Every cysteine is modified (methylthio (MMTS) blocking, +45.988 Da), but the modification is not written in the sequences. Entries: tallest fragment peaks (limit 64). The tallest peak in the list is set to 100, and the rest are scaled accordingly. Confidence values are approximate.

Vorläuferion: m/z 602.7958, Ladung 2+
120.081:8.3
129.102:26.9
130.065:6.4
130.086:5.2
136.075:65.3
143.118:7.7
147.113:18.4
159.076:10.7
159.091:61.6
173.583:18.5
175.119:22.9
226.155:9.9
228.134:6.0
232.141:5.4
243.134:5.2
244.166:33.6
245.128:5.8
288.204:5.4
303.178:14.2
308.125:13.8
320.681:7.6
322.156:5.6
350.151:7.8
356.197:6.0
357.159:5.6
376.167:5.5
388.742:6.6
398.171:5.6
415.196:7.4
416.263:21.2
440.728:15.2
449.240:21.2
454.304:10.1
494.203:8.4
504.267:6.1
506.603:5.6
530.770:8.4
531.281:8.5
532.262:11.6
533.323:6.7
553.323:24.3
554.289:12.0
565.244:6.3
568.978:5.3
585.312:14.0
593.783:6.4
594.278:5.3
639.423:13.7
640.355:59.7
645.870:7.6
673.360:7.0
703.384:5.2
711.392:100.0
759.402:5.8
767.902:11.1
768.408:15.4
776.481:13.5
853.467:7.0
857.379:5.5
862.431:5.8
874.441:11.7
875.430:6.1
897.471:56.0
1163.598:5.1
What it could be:
#1 SGYWASHLAGR | almost certain, 99%
Precursor mass error: -1.2 ppm
Explained intensity: 58%
Source protein: UDP-glucose:glycoprotein glucosyltransferase 1 (Uggt1, Q6P5E4)
Position in protein: 1400-1410
Residues the ladder does not order: S1-G2
Peak assignments:
* 136.075 = Imm-Y
* 159.076 = AS internal
* 159.091 = Imm-W
* 175.119 = y1
* 232.141 = y2
* 303.178 = y3
* 308.125 = b3
* 320.681 = y6++
* 322.156 = YW-CO internal
* 350.151 = YW internal
* 356.197 = y7++
* 416.263 = y4
* 440.728 = y8-NH3++
* 449.240 = y8++
* 494.203 = b4
* 530.770 = y9++
* 553.323 = y5
* 565.244 = b5
* 640.355 = y6
* 711.392 = y7
* 897.471 = y8

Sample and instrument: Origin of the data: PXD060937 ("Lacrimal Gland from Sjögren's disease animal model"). Species: Mus musculus. Sample conditions: material: lacrimal gland; strain: BALB/c; health: healthy control; time: 38 weeks of age; extract: urea lysate, S-Trap tryptic digest. Proteins were cut into peptides with trypsin. Mass spectrometer Orbitrap Fusion ETD, fragmentation HCD.